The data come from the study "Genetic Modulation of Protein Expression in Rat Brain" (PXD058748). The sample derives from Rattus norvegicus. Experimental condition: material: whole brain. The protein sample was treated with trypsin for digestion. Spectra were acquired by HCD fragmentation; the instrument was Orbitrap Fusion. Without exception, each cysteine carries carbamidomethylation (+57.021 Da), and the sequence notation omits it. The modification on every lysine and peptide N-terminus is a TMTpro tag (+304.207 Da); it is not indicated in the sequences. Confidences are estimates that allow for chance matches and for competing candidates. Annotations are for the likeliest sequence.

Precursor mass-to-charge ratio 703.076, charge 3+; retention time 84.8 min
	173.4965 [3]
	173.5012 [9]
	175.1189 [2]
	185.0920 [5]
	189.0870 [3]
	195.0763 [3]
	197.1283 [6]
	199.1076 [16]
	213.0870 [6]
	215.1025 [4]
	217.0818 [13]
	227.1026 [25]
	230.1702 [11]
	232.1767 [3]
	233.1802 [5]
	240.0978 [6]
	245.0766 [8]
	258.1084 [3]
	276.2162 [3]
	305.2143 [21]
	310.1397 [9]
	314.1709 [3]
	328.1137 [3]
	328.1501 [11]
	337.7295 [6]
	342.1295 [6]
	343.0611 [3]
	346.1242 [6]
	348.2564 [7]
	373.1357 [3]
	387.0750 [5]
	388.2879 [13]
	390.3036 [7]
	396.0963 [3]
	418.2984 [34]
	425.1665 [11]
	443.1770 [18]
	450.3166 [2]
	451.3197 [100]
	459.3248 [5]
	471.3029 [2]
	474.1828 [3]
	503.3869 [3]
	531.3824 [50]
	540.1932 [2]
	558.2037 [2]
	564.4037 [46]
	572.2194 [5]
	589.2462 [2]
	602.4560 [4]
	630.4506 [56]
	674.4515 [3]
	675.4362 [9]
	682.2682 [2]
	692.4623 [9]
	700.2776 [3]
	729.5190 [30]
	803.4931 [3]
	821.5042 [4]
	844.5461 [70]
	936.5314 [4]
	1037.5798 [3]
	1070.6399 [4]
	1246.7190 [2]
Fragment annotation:
y1 +K	451.3197
y2 +L	564.4037
y3 +Q	692.4623
y4 +E	821.5042
y5 +D	936.5314
y6 +T	1037.5798
b1 +L	418.2984
b2 +L	531.3824
b3 +V	630.4506
b4 +V	729.5190
b5 +D	844.5461
b7 +PE	1070.6399
y3-H2O	674.4515
y3-NH3	675.4362
y4-H2O	803.4931
a1	390.3036
a2	503.3869
a3	602.4560
internal-DP-CO	185.0920
internal-TD-CO	189.0870
internal-PE-CO	199.1076
internal-DP	213.0870
internal-VD	215.1025
internal-TD	217.0818
internal-PE	227.1026
internal-EQ-H2O	240.0978
internal-DE	245.0766
internal-EQ	258.1084
internal-PET-H2O	310.1397
internal-VVD	314.1709
internal-ETD-H2O	328.1137
internal-PET	328.1501
internal-DPE	342.1295
internal-ETD	346.1242
internal-DEQ	373.1357
internal-DPET	443.1770
internal-TDEQ	474.1828
internal-PETDE	572.2194
internal-PETDEQ	700.2776
tag ion	305.2143
Candidate: LLVVDPETDEQLK, 99%
PTMs: only the fixed ones; Chemical formula: C82[13C]14H161N17[15N]4O30; Calculated monoisotopic mass: 2106.2069 Da; Backbone bonds with an ion: 11 of 12; Protein: Na(+)/H(+) exchange regulatory cofactor NHE-RF1 (Nherf1, Q9JJ19); Species: Rattus norvegicus; Observed mass: 2106.206 Da